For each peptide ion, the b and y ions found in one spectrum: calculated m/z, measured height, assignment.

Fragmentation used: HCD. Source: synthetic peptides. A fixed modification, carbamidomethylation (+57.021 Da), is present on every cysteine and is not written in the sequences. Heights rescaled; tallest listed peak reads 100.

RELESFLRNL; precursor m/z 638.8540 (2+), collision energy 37
1120.600 (rel. 44) y9
991.557 (rel. 47) y8
878.473 (rel. 43) y7
875.462 (rel. 58) b7
762.378 (rel. 100) b6
749.430 (rel. 47) y6
662.398 (rel. 9) y5
615.310 (rel. 58) b5
573.307 (rel. 22) b9++
528.278 (rel. 32) b4
516.285 (rel. 78) b8++
515.330 (rel. 8) y4
402.246 (rel. 13) y3
286.151 (rel. 14) b2
246.145 (rel. 11) y2
132.102 (rel. 9) y1

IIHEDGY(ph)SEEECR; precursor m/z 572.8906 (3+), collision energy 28
1124.430 (rel. 13) b9
995.387 (rel. 13) b8
908.355 (rel. 46) b7
809.309 (rel. 35) y6
802.290 (rel. 3) y12++
722.277 (rel. 26) y5
665.325 (rel. 40) b6
608.304 (rel. 8) b5
593.235 (rel. 100) y4
498.197 (rel. 4) b8++
493.277 (rel. 9) b4
464.192 (rel. 65) y3
454.681 (rel. 12) b7++
405.158 (rel. 2) y6++
364.234 (rel. 12) b3
335.150 (rel. 33) y2
297.121 (rel. 2) y4++
175.119 (rel. 21) y1

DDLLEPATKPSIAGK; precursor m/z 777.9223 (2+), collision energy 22
1351.710 (rel. 3) b13
1280.673 (rel. 3) b12
1098.615 (rel. 17) y11
969.573 (rel. 100) y10
872.520 (rel. 1) y9
855.409 (rel. 3) b8
801.483 (rel. 4) y8
720.409 (rel. 7) y14++
700.435 (rel. 4) y7
662.895 (rel. 17) y13++
606.353 (rel. 10) y12++
586.272 (rel. 37) b5
572.340 (rel. 10) y6
549.811 (rel. 10) y11++
485.290 (rel. 18) y10++
457.229 (rel. 29) b4
344.145 (rel. 35) b3
275.171 (rel. 6) y3
231.061 (rel. 2) b2
204.134 (rel. 5) y2
147.113 (rel. 2) y1

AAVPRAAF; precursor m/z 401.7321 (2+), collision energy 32
731.420 (rel. 6) y7
660.383 (rel. 17) y6
637.378 (rel. 1) b7
561.314 (rel. 100) y5
495.304 (rel. 2) b5
464.262 (rel. 3) y4
366.214 (rel. 2) y7++
281.161 (rel. 5) y5++
242.150 (rel. 2) b3
166.086 (rel. 12) y1
143.081 (rel. 17) b2

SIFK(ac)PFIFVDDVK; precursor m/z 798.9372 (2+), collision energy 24
1396.751 (rel. 6) y11
1249.683 (rel. 7) y10
1079.577 (rel. 100) y9
982.524 (rel. 3) y8
875.503 (rel. 1) b7
835.456 (rel. 2) y7
722.372 (rel. 6) y6
698.879 (rel. 23) y11++
625.345 (rel. 13) y10++
575.304 (rel. 2) y5
540.292 (rel. 3) y9++
518.297 (rel. 20) b4
476.235 (rel. 2) y4
348.192 (rel. 6) b3
246.181 (rel. 2) y2
201.123 (rel. 8) b2

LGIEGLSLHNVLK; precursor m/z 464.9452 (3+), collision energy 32
1133.631 (rel. 8) b11
1109.631 (rel. 44) y10
980.589 (rel. 62) y9
923.567 (rel. 18) y8
810.483 (rel. 100) y7
723.451 (rel. 33) y6
670.377 (rel. 1) b7
640.372 (rel. 29) y12++
611.861 (rel. 10) y11++
610.367 (rel. 72) y5
555.319 (rel. 53) y10++
517.785 (rel. 2) b10++
490.798 (rel. 49) y9++
473.308 (rel. 40) y4
470.261 (rel. 3) b5
462.287 (rel. 14) y8++
413.239 (rel. 4) b4
405.745 (rel. 31) y7++
362.229 (rel. 4) y6++
359.265 (rel. 8) y3
305.687 (rel. 10) y5++
284.197 (rel. 9) b3
260.197 (rel. 34) y2
171.113 (rel. 99) b2
147.113 (rel. 59) y1

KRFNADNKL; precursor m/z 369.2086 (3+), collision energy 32
846.422 (rel. 32) b7
732.379 (rel. 100) b6
617.352 (rel. 29) b5
560.304 (rel. 16) y5
546.315 (rel. 32) b4
489.267 (rel. 58) y4
432.272 (rel. 52) b3
423.714 (rel. 13) b7++
374.240 (rel. 39) y3
366.693 (rel. 32) b6++
309.180 (rel. 6) b5++
285.203 (rel. 23) b2
273.661 (rel. 6) b4++
260.197 (rel. 52) y2
216.640 (rel. 10) b3++
132.102 (rel. 77) y1

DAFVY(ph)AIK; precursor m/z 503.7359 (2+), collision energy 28
891.438 (rel. 1) y7
820.400 (rel. 80) y6
673.332 (rel. 100) y5
574.264 (rel. 98) y4
433.208 (rel. 2) b4
410.704 (rel. 52) y6++
337.170 (rel. 3) y5++
334.140 (rel. 20) b3
331.234 (rel. 8) y3
260.197 (rel. 6) y2
187.071 (rel. 32) b2
147.113 (rel. 12) y1

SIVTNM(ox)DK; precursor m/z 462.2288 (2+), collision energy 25
723.334 (rel. 100) y6
624.266 (rel. 42) y5
523.218 (rel. 11) y4
409.175 (rel. 2) y3
362.171 (rel. 10) y6++
300.192 (rel. 5) b3
201.123 (rel. 47) b2
147.113 (rel. 2) y1

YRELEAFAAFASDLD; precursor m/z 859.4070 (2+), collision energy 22
1471.685 (rel. 27) b13
1356.658 (rel. 13) b12
1269.626 (rel. 63) b11
1198.589 (rel. 57) b10
1051.521 (rel. 80) b9
1027.473 (rel. 5) y10
980.484 (rel. 36) b8
956.436 (rel. 7) y9
909.446 (rel. 37) b7
809.368 (rel. 18) y8
792.888 (rel. 35) b14++
762.378 (rel. 21) b6
738.330 (rel. 17) y7
736.346 (rel. 100) b13++
691.341 (rel. 17) b5
678.833 (rel. 16) b12++
667.293 (rel. 46) y6
635.317 (rel. 78) b11++
599.798 (rel. 38) b10++
562.298 (rel. 13) b4
526.264 (rel. 21) b9++
520.225 (rel. 38) y5
490.745 (rel. 4) b8++
449.188 (rel. 29) y4
362.156 (rel. 10) y3
320.172 (rel. 4) b2
247.129 (rel. 69) y2

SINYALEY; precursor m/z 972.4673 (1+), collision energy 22
791.393 (rel. 64) b7
772.351 (rel. 12) y6
662.351 (rel. 66) b6
658.308 (rel. 15) y5
549.267 (rel. 100) b5
495.245 (rel. 10) y4
478.230 (rel. 40) b4
424.208 (rel. 7) y3
315.166 (rel. 28) b3
311.124 (rel. 5) y2
201.123 (rel. 2) b2

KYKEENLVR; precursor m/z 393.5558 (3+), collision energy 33
887.495 (rel. 11) y7
792.389 (rel. 2) b6
759.400 (rel. 100) y6
678.346 (rel. 6) b5
630.357 (rel. 35) y5
549.303 (rel. 1) b4
525.783 (rel. 21) y8++
501.314 (rel. 46) y4
444.251 (rel. 32) y7++
387.271 (rel. 72) y3
292.166 (rel. 22) b2
274.187 (rel. 86) y2
194.139 (rel. 2) y3++
175.119 (rel. 63) y1

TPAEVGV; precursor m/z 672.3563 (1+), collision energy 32
571.309 (rel. 9) y6
555.277 (rel. 7) b6
498.256 (rel. 36) b5
403.219 (rel. 3) y4
399.187 (rel. 100) b4
274.176 (rel. 5) y3
270.145 (rel. 31) b3
199.108 (rel. 19) b2
175.108 (rel. 7) y2

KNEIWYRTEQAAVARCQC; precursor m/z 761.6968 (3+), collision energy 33
1293.567 (rel. 6) y11
1220.606 (rel. 3) b9
1192.520 (rel. 3) y10
1077.994 (rel. 100) y17++
1063.477 (rel. 10) y9
1053.021 (rel. 2) b17++
1020.973 (rel. 59) y16++
956.451 (rel. 54) y15++
935.419 (rel. 20) y8
899.909 (rel. 90) y14++
864.381 (rel. 24) y7
834.414 (rel. 1) b6
806.870 (rel. 32) y13++
793.344 (rel. 21) y6
745.873 (rel. 6) b12++
725.338 (rel. 14) y12++
710.354 (rel. 5) b11++
694.276 (rel. 25) y5
674.836 (rel. 5) b10++
671.351 (rel. 3) b5
623.239 (rel. 7) y4
610.807 (rel. 6) b9++
546.285 (rel. 1) b8++
495.761 (rel. 2) b7++
485.272 (rel. 6) b4
467.138 (rel. 8) y3
397.176 (rel. 1) y6++
372.188 (rel. 16) b3
307.107 (rel. 3) y2
243.145 (rel. 16) b2
179.048 (rel. 24) y1